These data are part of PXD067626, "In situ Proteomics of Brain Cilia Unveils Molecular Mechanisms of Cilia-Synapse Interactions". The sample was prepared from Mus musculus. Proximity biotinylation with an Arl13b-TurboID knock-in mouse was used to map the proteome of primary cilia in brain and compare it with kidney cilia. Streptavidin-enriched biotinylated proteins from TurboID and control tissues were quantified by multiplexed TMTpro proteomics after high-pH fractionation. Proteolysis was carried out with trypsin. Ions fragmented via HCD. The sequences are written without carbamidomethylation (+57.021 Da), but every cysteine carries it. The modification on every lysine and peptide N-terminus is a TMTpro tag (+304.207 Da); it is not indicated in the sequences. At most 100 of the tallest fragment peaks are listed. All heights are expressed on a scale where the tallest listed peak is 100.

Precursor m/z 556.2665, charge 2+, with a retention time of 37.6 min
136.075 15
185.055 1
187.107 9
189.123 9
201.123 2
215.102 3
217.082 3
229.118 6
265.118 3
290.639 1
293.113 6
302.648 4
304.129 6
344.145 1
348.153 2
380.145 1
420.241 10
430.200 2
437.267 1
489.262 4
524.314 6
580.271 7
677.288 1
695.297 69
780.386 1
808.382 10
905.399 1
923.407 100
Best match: DCDLDVA 98%
Molecular formula: C39[13C]7H75N9[15N]2O18S; Precursor mass error: -0.3 ppm; Intensity explained: 80%; Backbone bonds with an ion: 5 of 6; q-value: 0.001; Neutral mass: 1110.518 Da; Peptide ends: one end was not made by the enzyme; Order taken from the database: V6-A7
Assigned peaks: b5 923.41; b3 695.30; b1 420.24; b4 808.38; int. DV-CO 187.11; y2 189.12; b2 580.27; int. DL 229.12; int. DV 215.10; int. DL-CO 201.12; b5-H2O 905.40; a4 780.39; int. DLD 344.15; b3-H2O 677.29